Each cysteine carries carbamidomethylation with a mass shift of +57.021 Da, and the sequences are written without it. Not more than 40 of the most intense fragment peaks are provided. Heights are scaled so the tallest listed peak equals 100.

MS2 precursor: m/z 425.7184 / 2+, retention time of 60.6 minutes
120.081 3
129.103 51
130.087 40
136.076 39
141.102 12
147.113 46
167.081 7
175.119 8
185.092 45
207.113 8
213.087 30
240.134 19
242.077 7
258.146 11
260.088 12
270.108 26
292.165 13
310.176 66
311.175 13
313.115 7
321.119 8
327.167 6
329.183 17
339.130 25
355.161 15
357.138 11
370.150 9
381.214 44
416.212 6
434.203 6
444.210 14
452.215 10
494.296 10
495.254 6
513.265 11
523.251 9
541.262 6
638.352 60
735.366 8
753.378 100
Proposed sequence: PDGSIAYK - confident
PTMs: none
Elemental formula: C38H59N9O13
Matched intensity: 85%
Protein match: Growth/differentiation factor 9 (GDF9, O60383)
Order taken from the database: none
Fragment matches: y7 at 753.378, y2 at 310.176, y6 at 638.352, y1-H2O at 129.103, y1 at 147.113, a2 at 185.092, y3 at 381.214, y1-NH3 at 130.087, immonium Y at 136.076, b2 at 213.087, b3 at 270.108, b4-H2O at 339.130, int. GSI-H2O at 240.134, int. GSIA at 329.183, y2-H2O at 292.165, int. DGS at 260.088, b4 at 357.138, a6 at 513.265, int. GSI at 258.146, b5-H2O at 452.215, y4 at 494.296, b6-H2O at 523.251, y7-H2O at 735.366, int. DGS-H2O at 242.077, b6 at 541.262

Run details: Sample: Homo sapiens. The technique used to fragment the peptides was HCD.